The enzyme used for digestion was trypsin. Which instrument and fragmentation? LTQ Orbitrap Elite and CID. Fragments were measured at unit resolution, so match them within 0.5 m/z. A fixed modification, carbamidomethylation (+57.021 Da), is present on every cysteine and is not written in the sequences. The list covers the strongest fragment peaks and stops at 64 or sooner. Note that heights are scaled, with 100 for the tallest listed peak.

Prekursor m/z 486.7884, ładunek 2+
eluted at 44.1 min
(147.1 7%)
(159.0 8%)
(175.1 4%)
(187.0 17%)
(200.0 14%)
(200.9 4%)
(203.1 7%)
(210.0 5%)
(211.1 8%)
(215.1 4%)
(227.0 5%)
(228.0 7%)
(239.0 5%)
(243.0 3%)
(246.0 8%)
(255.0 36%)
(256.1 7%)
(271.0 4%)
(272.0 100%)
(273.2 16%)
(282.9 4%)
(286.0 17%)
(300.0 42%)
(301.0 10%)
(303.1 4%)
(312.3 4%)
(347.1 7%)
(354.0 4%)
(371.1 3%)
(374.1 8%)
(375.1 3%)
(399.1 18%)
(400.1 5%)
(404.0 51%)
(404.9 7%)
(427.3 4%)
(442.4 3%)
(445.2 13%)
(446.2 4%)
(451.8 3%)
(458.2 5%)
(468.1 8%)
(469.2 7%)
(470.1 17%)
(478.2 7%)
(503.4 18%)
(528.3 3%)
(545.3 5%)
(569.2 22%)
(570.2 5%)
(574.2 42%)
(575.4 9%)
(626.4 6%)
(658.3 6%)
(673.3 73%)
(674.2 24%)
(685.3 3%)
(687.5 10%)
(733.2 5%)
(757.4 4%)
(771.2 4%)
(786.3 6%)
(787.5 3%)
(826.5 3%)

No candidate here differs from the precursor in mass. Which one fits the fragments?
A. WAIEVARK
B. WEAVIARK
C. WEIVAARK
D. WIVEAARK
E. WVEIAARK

WIVEAARK, labeled D. Matches (b and y ions) = 6 for A, 5 for B, 8 for C, 11 for D and 9 for E.

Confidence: 99%
Ions assigned:
- a2, 272.0
- y6, 673.3
- b2, 300.0
- y5, 574.2
- y6+i, 674.2
- b3, 399.1
- y2-17, 286.0
- y4, 445.2
- y3, 374.1
- y1, 147.1
- y7, 786.3
- b3+i, 400.1
- y4+i, 446.2
- y2, 303.1
- y7+i, 787.5
- b7, 826.5
- a3, 371.1
- b4, 528.3
- y3+i, 375.1